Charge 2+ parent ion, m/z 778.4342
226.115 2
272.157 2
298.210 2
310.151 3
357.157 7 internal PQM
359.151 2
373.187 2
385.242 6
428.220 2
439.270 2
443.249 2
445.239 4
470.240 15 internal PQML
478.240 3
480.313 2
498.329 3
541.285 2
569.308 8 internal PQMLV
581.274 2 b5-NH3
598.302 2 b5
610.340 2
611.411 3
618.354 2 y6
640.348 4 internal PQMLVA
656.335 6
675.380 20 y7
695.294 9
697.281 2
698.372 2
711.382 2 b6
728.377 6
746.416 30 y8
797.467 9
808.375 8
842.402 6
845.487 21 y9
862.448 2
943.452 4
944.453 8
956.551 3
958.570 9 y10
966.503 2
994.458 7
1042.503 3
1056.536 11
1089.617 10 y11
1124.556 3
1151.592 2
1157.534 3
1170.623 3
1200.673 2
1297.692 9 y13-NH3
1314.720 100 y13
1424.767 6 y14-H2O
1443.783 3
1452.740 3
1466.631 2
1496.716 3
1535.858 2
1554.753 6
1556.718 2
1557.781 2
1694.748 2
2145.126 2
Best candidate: IQPQMLVAGATSIAR
Estimated confidence: 99%
PTMs: none | Theoretical neutral mass: 1554.8552 Da | Mass error: -0.9 ppm | Matched intensity: 59% | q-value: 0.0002 | Cleavage: one end was not made by the enzyme | Residues whose order the peaks leave open: I1-Q2, P3-Q4, A10-R15

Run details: Species sampled: Homo sapiens. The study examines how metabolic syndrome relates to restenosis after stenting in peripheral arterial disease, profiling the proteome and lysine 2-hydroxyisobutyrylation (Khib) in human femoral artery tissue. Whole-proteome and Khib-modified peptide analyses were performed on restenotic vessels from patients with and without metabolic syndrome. Cleavage enzyme: trypsin. The mass spectrometer was timsTOF Pro. Charge deconvolution was applied to those fragments whose charge was readable.